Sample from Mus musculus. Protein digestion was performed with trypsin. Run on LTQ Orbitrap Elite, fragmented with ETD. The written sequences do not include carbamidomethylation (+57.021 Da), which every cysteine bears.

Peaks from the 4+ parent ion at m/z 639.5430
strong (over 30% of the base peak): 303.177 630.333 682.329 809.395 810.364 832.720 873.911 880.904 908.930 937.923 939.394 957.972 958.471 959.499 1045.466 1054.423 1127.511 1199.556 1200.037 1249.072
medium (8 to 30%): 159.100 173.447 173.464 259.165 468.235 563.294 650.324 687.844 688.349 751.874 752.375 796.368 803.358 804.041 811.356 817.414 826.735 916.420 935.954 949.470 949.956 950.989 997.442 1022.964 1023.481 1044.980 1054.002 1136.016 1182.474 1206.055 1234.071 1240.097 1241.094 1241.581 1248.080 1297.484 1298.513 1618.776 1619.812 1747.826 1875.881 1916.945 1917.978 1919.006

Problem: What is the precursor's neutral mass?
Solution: By the relation M = (m/z − 1.00728) × 4, M is 2554.143 Da.

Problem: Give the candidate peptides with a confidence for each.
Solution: ERYPSCEDQDLPPRNDVDPPR
How sure: very strong, 99%

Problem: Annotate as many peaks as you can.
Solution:
| m/z | ion |
|---|---|
| 159.100 | z1 |
| 468.235 | z4 |
| 682.329 | z6 |
| 796.368 | z7 |
| 630.333 | z11^2 |
| 687.844 | z12^2 |
| 751.874 | z13^2 |
| 809.395 | z14^2 |
| 873.911 | z15^2 |
| 997.442 | z17^2 |
| 1127.511 | z19^2 |
| 804.041 | z20^3 |
| 303.177 | c2 |
| 563.294 | c4 |
| 650.324 | c5 |
| 810.364 | c6 |
| 939.394 | c7 |
| 1054.423 | c8 |
| 1182.474 | c9 |
| 880.904 | c14^2 |
| 937.923 | c15^2 |
| 1044.980 | c17^2 |
| 1199.556 | c20^2 |
| 1618.776 | z14+1 |
| 1747.826 | z15+1 |
| 688.349 | z12^2 13C |
| 752.375 | z13^2 13C |

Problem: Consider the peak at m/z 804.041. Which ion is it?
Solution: m/z 804.041 represents z20^3, namely the last 20 residues (RYPSCEDQDLPPRNDVDPPR), charge 3+.

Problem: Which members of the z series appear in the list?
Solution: z1, z4, z6, z7, z11, z12, z13, z14, z15, z17, z19 and z20.

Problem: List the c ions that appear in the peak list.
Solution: c2, c4, c5, c6, c7, c8, c9, c14, c15, c17 and c20.

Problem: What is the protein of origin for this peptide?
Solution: Serine/threonine-protein kinase BRSK1 (Brsk1, Q5RJI5), residues 359 to 379.